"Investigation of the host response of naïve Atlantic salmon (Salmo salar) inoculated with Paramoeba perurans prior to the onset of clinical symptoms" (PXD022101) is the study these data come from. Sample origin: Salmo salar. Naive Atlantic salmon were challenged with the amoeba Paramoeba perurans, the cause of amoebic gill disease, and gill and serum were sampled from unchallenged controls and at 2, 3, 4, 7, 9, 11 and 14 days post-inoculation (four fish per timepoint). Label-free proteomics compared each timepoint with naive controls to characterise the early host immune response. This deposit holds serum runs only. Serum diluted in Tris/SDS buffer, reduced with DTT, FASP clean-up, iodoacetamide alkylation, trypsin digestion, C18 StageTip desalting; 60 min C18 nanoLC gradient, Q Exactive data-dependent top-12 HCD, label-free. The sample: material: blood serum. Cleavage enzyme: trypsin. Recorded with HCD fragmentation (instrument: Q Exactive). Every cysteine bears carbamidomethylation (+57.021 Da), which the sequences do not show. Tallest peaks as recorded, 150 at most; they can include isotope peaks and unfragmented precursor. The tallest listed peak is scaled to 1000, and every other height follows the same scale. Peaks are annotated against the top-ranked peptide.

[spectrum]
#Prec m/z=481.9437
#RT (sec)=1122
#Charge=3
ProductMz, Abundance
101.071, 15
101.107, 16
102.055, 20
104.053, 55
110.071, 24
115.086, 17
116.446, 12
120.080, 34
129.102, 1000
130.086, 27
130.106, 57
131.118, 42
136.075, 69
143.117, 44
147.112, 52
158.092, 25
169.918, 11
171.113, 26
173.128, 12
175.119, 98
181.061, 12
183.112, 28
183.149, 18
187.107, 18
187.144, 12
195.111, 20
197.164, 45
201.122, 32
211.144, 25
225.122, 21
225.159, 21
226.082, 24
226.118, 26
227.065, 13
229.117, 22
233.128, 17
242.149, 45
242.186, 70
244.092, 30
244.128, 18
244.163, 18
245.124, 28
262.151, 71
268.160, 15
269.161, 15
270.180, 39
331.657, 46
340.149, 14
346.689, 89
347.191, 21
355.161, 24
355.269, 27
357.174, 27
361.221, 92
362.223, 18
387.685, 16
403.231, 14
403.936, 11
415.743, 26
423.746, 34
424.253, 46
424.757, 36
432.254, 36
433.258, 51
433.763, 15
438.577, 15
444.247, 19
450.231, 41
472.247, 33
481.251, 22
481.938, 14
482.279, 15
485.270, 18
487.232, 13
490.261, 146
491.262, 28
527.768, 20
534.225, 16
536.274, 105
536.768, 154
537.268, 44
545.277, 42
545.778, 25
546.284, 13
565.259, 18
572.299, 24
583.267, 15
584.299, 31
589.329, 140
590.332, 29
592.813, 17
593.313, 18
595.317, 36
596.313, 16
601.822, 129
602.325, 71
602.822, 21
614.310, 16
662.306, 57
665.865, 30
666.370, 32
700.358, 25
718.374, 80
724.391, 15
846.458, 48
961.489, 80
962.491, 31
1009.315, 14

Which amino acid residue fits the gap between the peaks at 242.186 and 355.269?
Gap: 113.083 | Match: leucine or isoleucine (L/I) | Residue mass: 113.084

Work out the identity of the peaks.
m/z 101.071: immonium Q
m/z 101.107: immonium K
m/z 102.055: immonium E
m/z 158.092: y1-NH3+
m/z 175.119: y1+
m/z 225.159: b2-NH3+
m/z 242.186: b2+
m/z 245.124: y2-NH3+
m/z 262.151: y2+
m/z 355.269: b3+
m/z 357.174: internal IQD
m/z 361.221: y3+
m/z 362.223: y3+ isotope
m/z 444.247: y11+++
m/z 472.247: y4-H2O+
m/z 485.270: internal KIQD
m/z 490.261: y4+
m/z 491.262: y4+ isotope
m/z 536.274: y9-H2O++
m/z 536.768: y9-NH3++
m/z 537.268: y9-NH3++ isotope
m/z 545.277: y9++
m/z 545.778: y9++ isotope
m/z 546.284: y9++ 2nd isotope
m/z 572.299: y5-NH3+
m/z 589.329: y5+
m/z 590.332: y5+ isotope
m/z 592.813: y10-H2O++
m/z 593.313: y10-NH3++
m/z 601.822: y10++
m/z 602.325: y10++ isotope
m/z 602.822: y10++ 2nd isotope
m/z 665.865: y11++
m/z 666.370: y11++ isotope
m/z 700.358: y6-H2O+
m/z 718.374: y6+
m/z 846.458: y7+
m/z 961.489: y8+
m/z 962.491: y8+ isotope

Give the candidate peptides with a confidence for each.
* LKIQDKEVEVSR | 0.99